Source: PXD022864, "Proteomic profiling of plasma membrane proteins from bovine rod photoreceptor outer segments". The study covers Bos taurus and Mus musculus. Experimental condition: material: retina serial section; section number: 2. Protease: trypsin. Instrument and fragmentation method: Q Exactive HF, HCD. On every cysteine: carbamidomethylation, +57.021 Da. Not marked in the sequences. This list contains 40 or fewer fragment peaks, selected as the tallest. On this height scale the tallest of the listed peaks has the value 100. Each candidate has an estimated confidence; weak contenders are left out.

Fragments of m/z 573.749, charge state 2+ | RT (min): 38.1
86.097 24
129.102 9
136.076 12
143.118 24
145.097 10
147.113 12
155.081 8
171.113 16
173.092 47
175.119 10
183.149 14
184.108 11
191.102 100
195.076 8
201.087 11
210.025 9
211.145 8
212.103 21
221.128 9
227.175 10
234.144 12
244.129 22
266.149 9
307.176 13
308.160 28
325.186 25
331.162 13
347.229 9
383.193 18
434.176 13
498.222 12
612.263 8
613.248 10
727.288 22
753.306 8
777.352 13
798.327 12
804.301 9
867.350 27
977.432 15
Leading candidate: NPLGDDDASATA (99%)
Molecular formula: C45H71N13O22
Theoretical neutral mass: 1145.4837 Da
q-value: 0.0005
Source protein: Rhodopsin (Rho, P15409)
Location: 326-337
Protein's organism: Mus musculus
Termini: one end was not made by the enzyme
Residues the ladder does not order: N1-P2, G4-D6, S9-A10, T11-A12
Annotation: 86.097: immonium L/I, 143.118: internal LG-CO, 171.113: internal LG, 173.092: y2-H2O, 183.149: internal PL-CO, 184.108: a2, 191.102: y2, 195.076: b2-NH3, 211.145: internal PL, 212.103: b2, 244.129: y3-H2O, 307.176: b3-H2O, 308.160: b3-NH3, 325.186: b3, 331.162: y4-H2O, 383.193: internal PLGD, 498.222: internal PLGDD, 612.263: b6, 613.248: internal PLGDDD, 727.288: b7, 798.327: b8, 804.301: y9-H2O, 867.350: b9-H2O